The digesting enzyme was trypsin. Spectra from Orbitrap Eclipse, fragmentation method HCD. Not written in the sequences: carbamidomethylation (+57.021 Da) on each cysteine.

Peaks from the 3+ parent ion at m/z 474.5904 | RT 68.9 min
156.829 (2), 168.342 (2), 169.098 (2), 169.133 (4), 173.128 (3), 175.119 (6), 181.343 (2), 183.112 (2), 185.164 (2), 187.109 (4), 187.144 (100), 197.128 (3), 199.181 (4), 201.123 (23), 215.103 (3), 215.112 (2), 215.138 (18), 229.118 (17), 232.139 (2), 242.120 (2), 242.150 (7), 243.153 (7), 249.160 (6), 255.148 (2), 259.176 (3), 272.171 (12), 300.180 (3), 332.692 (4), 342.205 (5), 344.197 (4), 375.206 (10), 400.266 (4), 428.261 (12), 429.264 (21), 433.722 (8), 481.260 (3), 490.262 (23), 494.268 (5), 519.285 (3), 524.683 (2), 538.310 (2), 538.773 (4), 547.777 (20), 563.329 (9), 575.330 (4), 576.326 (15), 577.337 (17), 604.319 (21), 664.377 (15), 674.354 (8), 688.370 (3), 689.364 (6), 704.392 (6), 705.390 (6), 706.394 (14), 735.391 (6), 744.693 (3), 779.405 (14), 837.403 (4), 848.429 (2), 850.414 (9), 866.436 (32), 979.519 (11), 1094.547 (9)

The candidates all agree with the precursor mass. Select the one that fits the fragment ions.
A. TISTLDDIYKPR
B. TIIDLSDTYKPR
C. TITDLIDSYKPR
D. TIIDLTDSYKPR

Choice B, TIIDLSDTYKPR. Looking at matched b and y ions, we get 6 for A, 15 for B, 6 for C and 12 for D.

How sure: very high
Interpreted peaks:
y_1 175.119
y_2 272.171
y_3 400.266
y_4 563.329
y_5 664.377
y_5(2+) 332.692
y_6 779.405
y_7 866.436
y_7(2+) 433.722
y_8 979.519
y_8(2+) 490.262
y_9 1094.547
y_9(2+) 547.777
y_10(2+) 604.319
b_2 215.138
y_2-NH3 255.148
y_7-H2O 848.429
y_8-H2O(2+) 481.260
y_9-H2O(2+) 538.773
b_2-H2O 197.128
a_2 187.144
LS-CO internal 173.128
LS-H2O internal 183.112
LS internal 201.123
ID internal 229.118
IID internal 342.205